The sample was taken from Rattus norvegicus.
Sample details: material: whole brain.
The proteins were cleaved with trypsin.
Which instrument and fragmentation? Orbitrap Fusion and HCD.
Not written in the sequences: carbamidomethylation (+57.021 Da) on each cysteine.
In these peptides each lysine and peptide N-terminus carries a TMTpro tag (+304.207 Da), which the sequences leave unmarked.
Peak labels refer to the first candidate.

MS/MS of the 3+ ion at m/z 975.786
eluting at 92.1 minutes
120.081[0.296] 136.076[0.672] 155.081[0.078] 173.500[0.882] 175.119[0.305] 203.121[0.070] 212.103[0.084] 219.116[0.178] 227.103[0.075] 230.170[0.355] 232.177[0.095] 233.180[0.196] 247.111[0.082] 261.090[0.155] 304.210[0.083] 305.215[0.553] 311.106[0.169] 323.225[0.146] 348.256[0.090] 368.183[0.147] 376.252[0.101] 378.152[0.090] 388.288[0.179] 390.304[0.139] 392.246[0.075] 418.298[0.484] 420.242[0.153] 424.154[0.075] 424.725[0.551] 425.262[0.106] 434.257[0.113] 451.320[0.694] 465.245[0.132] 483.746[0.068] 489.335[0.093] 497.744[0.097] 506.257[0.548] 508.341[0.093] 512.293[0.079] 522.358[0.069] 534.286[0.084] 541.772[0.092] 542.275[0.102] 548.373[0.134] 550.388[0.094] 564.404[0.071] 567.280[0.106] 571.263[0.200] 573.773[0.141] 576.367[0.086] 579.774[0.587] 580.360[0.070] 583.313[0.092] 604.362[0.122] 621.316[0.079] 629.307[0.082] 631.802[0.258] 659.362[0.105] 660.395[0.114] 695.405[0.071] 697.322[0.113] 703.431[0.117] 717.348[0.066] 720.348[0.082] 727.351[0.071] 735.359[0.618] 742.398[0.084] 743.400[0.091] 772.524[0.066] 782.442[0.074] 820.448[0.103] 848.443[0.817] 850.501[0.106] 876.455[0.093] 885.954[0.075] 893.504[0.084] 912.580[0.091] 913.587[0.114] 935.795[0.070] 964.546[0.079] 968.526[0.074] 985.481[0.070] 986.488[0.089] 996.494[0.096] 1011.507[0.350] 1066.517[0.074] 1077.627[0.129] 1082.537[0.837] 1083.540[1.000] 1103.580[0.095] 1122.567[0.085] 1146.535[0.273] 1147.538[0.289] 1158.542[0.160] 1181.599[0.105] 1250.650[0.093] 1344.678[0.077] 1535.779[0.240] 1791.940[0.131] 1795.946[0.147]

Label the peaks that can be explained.
175.119	y1 +R
425.262	y3 +HL
512.293	y4 +S
659.362	y5 +F
1146.535	y10
573.773	y10++
420.242	b1 +D
534.286	b2 +N
621.316	b3 +S
735.359	b4 +N
848.443	b5 +L
1011.507	b6 +Y
1158.542	b7 +M(+15.99)
742.398	y6-CH4SO
985.481	y9-CH4SO
1082.537	y10-CH4SO
541.772	y10-CH4SO++
1181.599	y11-CH4SO
1344.678	y12-CH4SO
717.348	b4-H2O
392.246	a1
820.448	a5
212.103	int(PGG)
378.152	int(M(+15.99)VM)
424.154	int(MEY)
120.081	immonium F
136.076	immonium Y
305.215	tag ion
542.275	y10-CH4SO++ iso1
1083.540	y10-CH4SO iso1
1147.538	y10 iso1

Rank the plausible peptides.
DNSNLYM(+15.99)VMEYVPGGEM(+15.99)FSHLR (high, 98%)